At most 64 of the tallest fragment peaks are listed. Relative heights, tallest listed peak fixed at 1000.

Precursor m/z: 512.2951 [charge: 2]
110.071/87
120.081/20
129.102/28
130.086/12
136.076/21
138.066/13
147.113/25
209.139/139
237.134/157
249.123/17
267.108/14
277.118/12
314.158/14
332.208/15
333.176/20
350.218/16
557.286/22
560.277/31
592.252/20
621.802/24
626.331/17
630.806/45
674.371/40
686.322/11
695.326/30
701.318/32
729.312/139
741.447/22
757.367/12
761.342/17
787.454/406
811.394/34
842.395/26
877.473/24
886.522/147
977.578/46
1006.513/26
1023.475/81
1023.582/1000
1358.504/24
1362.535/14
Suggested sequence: HVLVT[Formyl]LGEK
Confidence in the match: 0.85
Competing matches: none of these (confidence 0.15)
PTMs: formylation on T5
Calculated monoisotopic mass: 1022.5760 Da
Explained intensity: 74%
Protein: Myosin light polypeptide 6 (Myl6, Q60605)
Position in protein: 111-119
Taxon: Mus musculus
Precursor neutral mass: 1022.576 Da
Stretches of unproven order: V4-L6, G7-E8
Peak identities: 110.071: immonium H | 129.102: y1-H2O | 130.086: y1-NH3 | 147.113: y1 | 209.139: a2 | 237.134: b2 | 332.208: b3-H2O | 333.176: y3 | 350.218: b3 | 557.286: y5-H2O | 674.371: y6 | 787.454: y7 | 877.473: b8 | 886.522: y8 | 1023.582: precursor

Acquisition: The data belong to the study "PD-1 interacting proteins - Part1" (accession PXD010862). Species of origin: Mus musculus. Protease: trypsin. MS used: Orbitrap Fusion Lumos. Where isotope peaks gave a fragment's charge, it was converted to its singly charged m/z.